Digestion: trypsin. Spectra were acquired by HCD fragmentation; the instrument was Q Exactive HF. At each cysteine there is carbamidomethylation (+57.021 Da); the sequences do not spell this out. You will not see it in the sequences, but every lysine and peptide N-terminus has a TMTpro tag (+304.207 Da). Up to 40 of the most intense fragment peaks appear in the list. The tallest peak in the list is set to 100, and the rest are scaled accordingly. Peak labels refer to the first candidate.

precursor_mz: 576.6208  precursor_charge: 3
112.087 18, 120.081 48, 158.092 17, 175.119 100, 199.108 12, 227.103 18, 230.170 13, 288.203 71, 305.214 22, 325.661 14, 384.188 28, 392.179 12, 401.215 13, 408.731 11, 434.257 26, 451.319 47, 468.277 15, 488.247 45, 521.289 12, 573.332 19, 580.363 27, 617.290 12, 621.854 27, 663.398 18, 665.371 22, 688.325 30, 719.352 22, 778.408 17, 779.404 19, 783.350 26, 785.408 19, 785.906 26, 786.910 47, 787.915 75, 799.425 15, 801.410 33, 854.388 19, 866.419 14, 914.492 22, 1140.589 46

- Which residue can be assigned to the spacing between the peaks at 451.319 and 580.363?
  The difference is 129.044, which corresponds to glutamate (E), residue mass 129.043.

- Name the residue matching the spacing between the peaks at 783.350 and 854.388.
  Here the gap is 71.038, a match for alanine (A) with its residue mass of 71.037.

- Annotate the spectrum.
  y1 451.319; y2 580.363; b1 434.257; b2 521.289; b4 783.350; b5 854.388; y3-CH4SO 663.398; b4-CH4SO 719.352; imm F 120.081; tag ion 305.214

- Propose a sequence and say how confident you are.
  ESM[+15.9949]DAFM[+15.9949]EK
Posterior probability: 99%
Not ruled out: -

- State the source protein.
  Argininosuccinate synthase, chloroplastic (At4g24830, Q9SZX3), residues 417 to 425 (not unique: other genes encoding it, 1).

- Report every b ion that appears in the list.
  b1, b2, b4 and b5.

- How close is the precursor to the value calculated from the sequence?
  With a calculated m/z of 576.6207, the error comes to +0.2 ppm.